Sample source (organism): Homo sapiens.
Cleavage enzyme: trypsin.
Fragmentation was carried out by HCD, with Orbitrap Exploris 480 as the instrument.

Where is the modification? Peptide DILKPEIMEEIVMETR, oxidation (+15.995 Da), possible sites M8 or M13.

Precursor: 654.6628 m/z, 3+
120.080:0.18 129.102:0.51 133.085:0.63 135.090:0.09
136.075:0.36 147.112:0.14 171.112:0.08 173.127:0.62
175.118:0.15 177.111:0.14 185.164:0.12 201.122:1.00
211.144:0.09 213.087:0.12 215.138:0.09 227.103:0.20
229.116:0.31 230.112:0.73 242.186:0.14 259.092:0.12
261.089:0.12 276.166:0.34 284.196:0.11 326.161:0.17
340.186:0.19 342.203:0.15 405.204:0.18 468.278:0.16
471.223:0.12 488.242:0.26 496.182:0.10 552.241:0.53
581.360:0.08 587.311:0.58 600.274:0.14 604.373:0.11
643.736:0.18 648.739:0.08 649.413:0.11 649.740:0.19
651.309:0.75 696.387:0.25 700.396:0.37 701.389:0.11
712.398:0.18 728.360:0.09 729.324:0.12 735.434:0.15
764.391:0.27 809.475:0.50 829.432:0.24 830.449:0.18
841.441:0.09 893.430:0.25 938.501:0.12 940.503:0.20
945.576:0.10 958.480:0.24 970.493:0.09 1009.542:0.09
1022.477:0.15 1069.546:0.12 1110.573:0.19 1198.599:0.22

There is a fit between y4 at 552.241, y5 at 651.309 and y6 at 764.391 and M13, and none between y4 at 552.241, y5 at 651.309 and y6 at 764.391 and M8. The peptide is DILKPEIMEEIVM[+15.9949]ETR; the site is M13.

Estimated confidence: very strong
Fragment matches: y1 (175.118); y2 (276.166); y3 (405.204); y4 (552.241); y5 (651.309); y5^2 (326.161); y6 (764.391); y7 (893.430); y8 (1022.477); b2 (229.116); b3 (342.203); b6 (696.387); b7 (809.475); b8 (940.503); b9 (1069.546); b10 (1198.599); y4-CH4SO (488.242); y5-CH4SO (587.311); y6-CH4SO (700.396); y7-CH4SO (829.432); y8-CH4SO (958.480); b6-NH3^2 (340.186); a2 (201.122); internal LKPE (468.278); internal PEIM (471.223)